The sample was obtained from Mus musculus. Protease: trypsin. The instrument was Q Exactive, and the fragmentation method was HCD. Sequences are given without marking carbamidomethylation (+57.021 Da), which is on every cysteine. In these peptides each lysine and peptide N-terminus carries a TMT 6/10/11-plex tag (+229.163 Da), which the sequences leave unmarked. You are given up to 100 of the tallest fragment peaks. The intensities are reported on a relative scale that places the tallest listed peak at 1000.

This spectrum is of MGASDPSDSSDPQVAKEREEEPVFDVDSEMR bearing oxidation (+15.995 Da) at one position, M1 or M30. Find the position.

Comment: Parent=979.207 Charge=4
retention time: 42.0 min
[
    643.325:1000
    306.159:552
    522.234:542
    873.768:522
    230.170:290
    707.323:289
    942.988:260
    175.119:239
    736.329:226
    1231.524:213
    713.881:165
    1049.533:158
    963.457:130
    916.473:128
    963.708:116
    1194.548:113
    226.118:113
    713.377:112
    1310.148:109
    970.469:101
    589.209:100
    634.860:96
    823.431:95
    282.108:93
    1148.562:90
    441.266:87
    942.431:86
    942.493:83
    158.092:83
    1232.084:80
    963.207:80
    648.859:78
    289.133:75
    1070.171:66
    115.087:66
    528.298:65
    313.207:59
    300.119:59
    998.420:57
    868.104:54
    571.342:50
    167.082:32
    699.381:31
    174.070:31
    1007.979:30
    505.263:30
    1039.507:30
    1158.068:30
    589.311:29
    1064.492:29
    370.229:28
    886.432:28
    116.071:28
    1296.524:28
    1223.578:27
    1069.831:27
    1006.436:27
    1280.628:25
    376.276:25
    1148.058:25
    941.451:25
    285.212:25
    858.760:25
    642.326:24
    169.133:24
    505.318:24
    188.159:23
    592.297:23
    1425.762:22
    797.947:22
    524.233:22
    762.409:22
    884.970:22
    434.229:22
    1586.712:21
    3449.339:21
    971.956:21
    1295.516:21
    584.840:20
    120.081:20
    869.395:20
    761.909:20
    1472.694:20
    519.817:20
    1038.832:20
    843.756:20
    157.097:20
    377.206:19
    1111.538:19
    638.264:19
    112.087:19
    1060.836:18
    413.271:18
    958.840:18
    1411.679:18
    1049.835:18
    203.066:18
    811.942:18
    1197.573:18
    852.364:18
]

So it is M1: M[Oxidation]GASDPSDSSDPQVAKEREEEPVFDVDSEMR. The fragment evidence, y(2) at 306.159, y(4) at 522.234 and y(20) 3+ at 873.768, agrees with M1 but not with M30.

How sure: 99%
Labelled peaks:
- R-NH3 immonium, 112.09
- F immonium, 120.08
- y(1)-NH3, 158.09
- y(1), 175.12
- cleaved tag, 230.17
- int(SDP-H2O), 282.11
- y(2)-NH3, 289.13
- int(SDP), 300.12
- y(2), 306.16
- b(2)-CH4SO, 370.23
- b(1), 377.21
- b(2), 434.23
- b(3)-CH4SO, 441.27
- b(3), 505.26
- y(4), 522.23
- b(4)-CH4SO, 528.30
- int(PSDSSD), 589.21
- b(4), 592.30
- b(5)-CH4SO, 643.33
- b(5), 707.32
- y(6), 736.33
- y(14) 2+, 869.40
- y(20) 3+, 873.77
- b(8)-CH4SO, 942.43
- precursor-CH4SO 4+, 963.21
- precursor-CH4SO 4+ iso1, 963.46
- precursor-CH4SO 4+ iso2, 963.71
- y(8), 998.42
- b(8), 1006.44
- y(26) 3+, 1069.83
- y(26) 3+ iso1, 1070.17
- y(17) 2+, 1148.06
- b(18)-H2O 2+, 1158.07
- y(10), 1194.55
- b(11)-CH4SO, 1231.52
- b(11), 1295.52
- b(11) iso1, 1296.52
- y(20) 2+, 1310.15